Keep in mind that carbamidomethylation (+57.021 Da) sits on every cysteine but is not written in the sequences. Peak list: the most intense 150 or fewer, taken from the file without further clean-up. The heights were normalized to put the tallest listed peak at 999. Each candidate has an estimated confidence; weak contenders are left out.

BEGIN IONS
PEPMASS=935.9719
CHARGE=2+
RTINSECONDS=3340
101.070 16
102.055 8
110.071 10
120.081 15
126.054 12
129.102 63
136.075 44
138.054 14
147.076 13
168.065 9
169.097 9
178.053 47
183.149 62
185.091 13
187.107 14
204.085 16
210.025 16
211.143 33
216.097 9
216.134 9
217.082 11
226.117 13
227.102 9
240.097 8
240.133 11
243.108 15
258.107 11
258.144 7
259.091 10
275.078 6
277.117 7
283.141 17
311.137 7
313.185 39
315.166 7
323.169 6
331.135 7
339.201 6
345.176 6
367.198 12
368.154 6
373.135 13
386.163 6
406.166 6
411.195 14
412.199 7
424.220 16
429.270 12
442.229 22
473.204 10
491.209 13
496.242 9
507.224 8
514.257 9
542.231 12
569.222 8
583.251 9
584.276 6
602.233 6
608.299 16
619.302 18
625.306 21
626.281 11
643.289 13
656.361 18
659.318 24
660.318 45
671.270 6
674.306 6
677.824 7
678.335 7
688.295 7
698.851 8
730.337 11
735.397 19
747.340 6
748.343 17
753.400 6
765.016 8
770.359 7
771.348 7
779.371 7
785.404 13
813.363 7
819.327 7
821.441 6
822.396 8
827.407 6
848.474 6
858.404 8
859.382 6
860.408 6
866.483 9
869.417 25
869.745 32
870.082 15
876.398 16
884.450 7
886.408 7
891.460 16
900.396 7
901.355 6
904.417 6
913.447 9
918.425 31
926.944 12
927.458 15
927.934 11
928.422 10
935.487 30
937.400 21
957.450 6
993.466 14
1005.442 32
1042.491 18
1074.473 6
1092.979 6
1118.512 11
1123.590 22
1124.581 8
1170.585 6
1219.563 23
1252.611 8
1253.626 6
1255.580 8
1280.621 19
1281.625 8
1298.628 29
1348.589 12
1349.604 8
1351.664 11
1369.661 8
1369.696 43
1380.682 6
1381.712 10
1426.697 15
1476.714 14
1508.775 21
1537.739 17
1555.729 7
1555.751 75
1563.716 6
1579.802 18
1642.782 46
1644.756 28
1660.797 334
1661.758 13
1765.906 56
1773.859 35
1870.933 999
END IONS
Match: PLPSKETIEQEKQAGES - 99%
Mass error: -1.5 ppm | Intensity explained: 59% | Source protein: Thymosin beta-4 (Tmsb4x, P20065)
Explained peaks: imm. Q = 101.070; imm. E = 102.055; a2+ = 183.149; b2+ = 211.143; y2-H2O+ = 217.082; int(AGE-H2O) = 240.097; int(AGE) = 258.107; int(PSK) = 313.185; int(SKE) = 345.176; int(QAGE) = 386.163; int(PSKE) = 442.229; y5-H2O+ = 473.204; y5+ = 491.209; int(QEKQ) = 514.257; y6+ = 619.302; int(PSKETI) = 656.361; y7-H2O+ = 730.337; b7-H2O+ = 735.397; y7+ = 748.343; b7+ = 753.400; y15-NH3++ = 822.396; b8-H2O+ = 848.474; y8-H2O+ = 858.404; y8-NH3+ = 859.382; b8+ = 866.483; y8+ = 876.398; precursor-H2O++ = 926.944; precursor-NH3++ = 927.458; y9+ = 1005.442; y10+ = 1118.512; b10+ = 1123.590; y11+ = 1219.563; b11+ = 1252.611; y12+ = 1348.589; y12+ isotope = 1349.604; y13+ = 1476.714; b13+ = 1508.775; y14+ = 1563.716; b14+ = 1579.802; y15-H2O+ = 1642.782; y15+ = 1660.797; b16+ = 1765.906; y16+ = 1773.859; precursor+ = 1870.933

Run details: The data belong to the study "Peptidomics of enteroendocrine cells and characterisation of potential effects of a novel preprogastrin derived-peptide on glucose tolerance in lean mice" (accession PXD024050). organism=Mus musculus. Peptidomics of mouse enteroendocrine cells (FACS-purified NeuroD1/YFP-positive cells), gastrointestinal tissue and primary intestinal culture supernatants to identify novel gut-derived peptides. Designs include regional comparison along the gut, basal versus forskolin/IBMX/glucose-stimulated secretion, and lean versus high fat diet-fed mice. Selected candidate peptides were then tested in vivo for effects on glucose tolerance. Measurement was carried out with no protease digestion. Source instrument: Q Exactive.